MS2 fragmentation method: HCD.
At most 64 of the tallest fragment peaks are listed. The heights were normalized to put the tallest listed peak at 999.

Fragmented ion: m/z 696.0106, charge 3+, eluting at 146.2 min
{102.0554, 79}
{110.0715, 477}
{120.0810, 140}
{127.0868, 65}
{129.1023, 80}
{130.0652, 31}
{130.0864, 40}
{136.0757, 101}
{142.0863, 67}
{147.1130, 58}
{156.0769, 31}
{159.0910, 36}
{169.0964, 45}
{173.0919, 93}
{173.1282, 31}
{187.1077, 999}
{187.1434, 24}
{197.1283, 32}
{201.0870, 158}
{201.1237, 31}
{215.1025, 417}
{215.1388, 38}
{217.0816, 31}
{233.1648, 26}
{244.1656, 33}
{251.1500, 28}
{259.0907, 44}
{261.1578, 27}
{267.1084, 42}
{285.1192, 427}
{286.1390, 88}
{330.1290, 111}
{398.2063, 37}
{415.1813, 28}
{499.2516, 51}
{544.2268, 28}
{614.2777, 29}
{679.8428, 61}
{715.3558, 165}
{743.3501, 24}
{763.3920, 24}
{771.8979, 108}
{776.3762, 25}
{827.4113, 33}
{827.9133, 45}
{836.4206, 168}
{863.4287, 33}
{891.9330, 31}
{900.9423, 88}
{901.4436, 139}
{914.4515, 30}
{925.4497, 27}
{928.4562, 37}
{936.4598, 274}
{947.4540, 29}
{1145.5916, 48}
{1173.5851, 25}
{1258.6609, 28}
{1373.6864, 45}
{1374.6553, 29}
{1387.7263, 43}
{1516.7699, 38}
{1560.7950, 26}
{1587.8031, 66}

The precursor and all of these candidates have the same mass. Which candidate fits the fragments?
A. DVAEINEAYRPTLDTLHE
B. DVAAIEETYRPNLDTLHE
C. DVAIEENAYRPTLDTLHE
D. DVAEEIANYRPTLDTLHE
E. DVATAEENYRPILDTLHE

Option D, DVAEEIANYRPTLDTLHE. Compare the matched b and y ions: 12 for A, 10 for B, 11 for C, 15 for D and 9 for E.

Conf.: 0.99
Annotated peaks: 187.1077 -> a2, 110.0715 -> imm(H), 285.1192 -> y2, 215.1025 -> b2, 936.4598 -> y16++, 836.4206 -> y14++, 715.3558 -> y12++, 201.0870 -> AE internal, 901.4436 -> b16++, 330.1290 -> AEE internal, 771.8979 -> y13++, 136.0757 -> imm(Y), 173.0919 -> AE-CO internal, 900.9423 -> y15++, 286.1390 -> b3, 102.0554 -> imm(E), 679.8428 -> y11++, 499.2516 -> y4, 827.9133 -> y14-NH3++, 259.0907 -> EE internal, 267.1084 -> y2-H2O, 215.1388 -> TL internal, 398.2063 -> y3, 827.4113 -> y14-H2O++, 197.1283 -> TL-H2O internal, 891.9330 -> y15-H2O++, 217.0816 -> DT internal, 614.2777 -> y5, 544.2268 -> b5, 415.1813 -> b4, 251.1500 -> LH internal, 763.3920 -> y13-NH3++, 187.1434 -> TL-CO internal